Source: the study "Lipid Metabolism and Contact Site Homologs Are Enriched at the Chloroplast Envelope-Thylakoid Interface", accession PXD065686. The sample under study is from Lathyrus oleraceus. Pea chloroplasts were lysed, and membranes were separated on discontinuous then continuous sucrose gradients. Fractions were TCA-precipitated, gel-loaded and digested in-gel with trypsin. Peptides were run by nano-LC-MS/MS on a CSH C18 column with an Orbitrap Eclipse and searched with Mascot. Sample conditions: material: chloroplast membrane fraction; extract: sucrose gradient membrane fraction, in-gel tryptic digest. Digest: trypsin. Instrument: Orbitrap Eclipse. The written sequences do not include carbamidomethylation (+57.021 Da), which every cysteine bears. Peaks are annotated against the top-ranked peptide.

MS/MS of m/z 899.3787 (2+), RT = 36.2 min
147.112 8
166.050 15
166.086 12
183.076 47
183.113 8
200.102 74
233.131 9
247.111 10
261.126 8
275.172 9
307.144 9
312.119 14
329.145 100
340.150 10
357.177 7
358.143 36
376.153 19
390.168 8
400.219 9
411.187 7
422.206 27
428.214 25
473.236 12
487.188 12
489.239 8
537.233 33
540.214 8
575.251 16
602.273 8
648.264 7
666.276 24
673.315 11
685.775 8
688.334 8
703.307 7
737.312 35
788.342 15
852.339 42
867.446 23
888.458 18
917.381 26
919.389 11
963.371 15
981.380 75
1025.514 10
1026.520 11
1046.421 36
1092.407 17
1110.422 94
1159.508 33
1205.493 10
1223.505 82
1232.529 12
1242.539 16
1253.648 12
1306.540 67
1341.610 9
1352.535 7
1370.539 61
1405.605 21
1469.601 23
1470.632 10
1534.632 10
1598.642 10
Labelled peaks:
147.112 → y1
183.076 → b2-NH3
200.102 → b2
233.131 → internal M(ox)L-CO
247.111 → internal VM(ox)
261.126 → internal M(ox)L
275.172 → y2
312.119 → b3-NH3
329.145 → b3
357.177 → internal QEV
358.143 → internal EVM(ox)-H2O
376.153 → internal EVM(ox)
390.168 → internal M(ox)LE
400.219 → a4
411.187 → b4-NH3
422.206 → y3
428.214 → b4
473.236 → y4-CH4SO
489.239 → internal EVM(ox)L
537.233 → y4
575.251 → b5
602.273 → y5-CH4SO
648.264 → y5-H2O
666.276 → y5
673.315 → y6-CH4SO
685.775 → y11^2
688.334 → b6
737.312 → y6
788.342 → y7-CH4SO
852.339 → y7
917.381 → y8-CH4SO
963.371 → y8-H2O
981.380 → y8
1046.421 → y9-CH4SO
1092.407 → y9-H2O
1110.422 → y9
1159.508 → y10-CH4SO
1205.493 → y10-H2O
1223.505 → y10
1306.540 → y11-CH4SO
1352.535 → y11-H2O
1370.539 → y11
1405.605 → y12-CH4SO
1469.601 → y12
1598.642 → y13
Suggested sequence: AQEVM(ox)LEEDAEDM(ox)QK
Confidence: 99%
Modifications: oxidation on M5 and oxidation on M13 | Chemical formula: C71H116N18O32S2 | Matched intensity: 84% | Order taken from the database: A1-Q2